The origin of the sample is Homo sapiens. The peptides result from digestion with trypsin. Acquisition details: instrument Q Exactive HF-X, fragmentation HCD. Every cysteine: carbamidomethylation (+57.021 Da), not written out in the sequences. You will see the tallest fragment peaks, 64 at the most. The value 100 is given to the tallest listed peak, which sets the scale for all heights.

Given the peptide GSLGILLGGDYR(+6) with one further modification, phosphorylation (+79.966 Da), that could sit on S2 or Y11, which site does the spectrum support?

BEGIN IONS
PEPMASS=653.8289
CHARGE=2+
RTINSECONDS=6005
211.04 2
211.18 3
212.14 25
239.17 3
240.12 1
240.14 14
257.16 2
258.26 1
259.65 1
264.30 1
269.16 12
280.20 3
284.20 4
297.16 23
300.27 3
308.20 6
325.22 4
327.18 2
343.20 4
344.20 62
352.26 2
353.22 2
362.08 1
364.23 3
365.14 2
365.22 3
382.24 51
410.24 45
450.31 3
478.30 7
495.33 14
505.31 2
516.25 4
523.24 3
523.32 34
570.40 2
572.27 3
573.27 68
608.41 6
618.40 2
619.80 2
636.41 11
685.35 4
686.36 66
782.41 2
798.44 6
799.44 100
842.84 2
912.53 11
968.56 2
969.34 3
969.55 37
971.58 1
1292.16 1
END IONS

It is S2, and not Y11, that fits y_5 at 573.27, y_6 at 686.36 and y_7 at 799.44. The modification is placed on S2, which gives GS(ph)LGILLGGDYR(+6).

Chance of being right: 99%
Ions assigned: 240.14 is b_3-H3PO4, 284.20 is internal-LGI, 297.16 is b_4-H3PO4, 327.18 is y_2-NH3, 344.20 is y_2, 410.24 is b_5-H3PO4, 516.25 is y_4, 523.32 is b_6-H3PO4, 573.27 is y_5, 636.41 is b_7-H3PO4, 686.36 is y_6, 782.41 is y_7-NH3, 799.44 is y_7, 912.53 is y_8, 969.55 is y_9